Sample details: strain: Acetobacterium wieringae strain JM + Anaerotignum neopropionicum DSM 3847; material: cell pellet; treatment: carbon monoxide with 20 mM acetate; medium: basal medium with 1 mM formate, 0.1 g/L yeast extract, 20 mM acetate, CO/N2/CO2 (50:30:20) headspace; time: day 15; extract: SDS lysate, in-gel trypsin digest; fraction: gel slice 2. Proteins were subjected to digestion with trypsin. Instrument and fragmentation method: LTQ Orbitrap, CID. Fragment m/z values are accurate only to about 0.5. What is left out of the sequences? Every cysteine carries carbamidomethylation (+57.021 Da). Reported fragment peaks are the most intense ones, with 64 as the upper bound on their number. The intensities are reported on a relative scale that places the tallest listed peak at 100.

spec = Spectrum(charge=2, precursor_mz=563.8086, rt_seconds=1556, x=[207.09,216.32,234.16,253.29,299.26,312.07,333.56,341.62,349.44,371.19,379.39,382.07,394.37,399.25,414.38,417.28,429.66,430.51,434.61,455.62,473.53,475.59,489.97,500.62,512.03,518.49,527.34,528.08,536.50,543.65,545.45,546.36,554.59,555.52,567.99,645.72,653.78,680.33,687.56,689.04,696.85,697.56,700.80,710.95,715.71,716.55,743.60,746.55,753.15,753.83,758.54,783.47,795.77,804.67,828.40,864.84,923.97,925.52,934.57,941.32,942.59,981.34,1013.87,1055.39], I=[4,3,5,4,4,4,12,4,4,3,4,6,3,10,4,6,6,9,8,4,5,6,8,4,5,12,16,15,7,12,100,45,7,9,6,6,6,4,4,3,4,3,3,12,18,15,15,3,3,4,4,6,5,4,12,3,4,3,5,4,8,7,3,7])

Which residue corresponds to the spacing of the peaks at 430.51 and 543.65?
The two peaks differ by 113.14; this matches leucine or isoleucine (L/I), residue mass 113.08.

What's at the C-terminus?
Lysine (K)

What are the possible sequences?
1) GQLIGDIPEGK (secure)

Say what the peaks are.
333.56	y3
430.51	y4
543.65	y5
715.71	y7

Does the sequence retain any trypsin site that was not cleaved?
No.

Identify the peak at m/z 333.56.
Identity of m/z 333.56: y3 - the last 3 residues (EGK), charge 1+.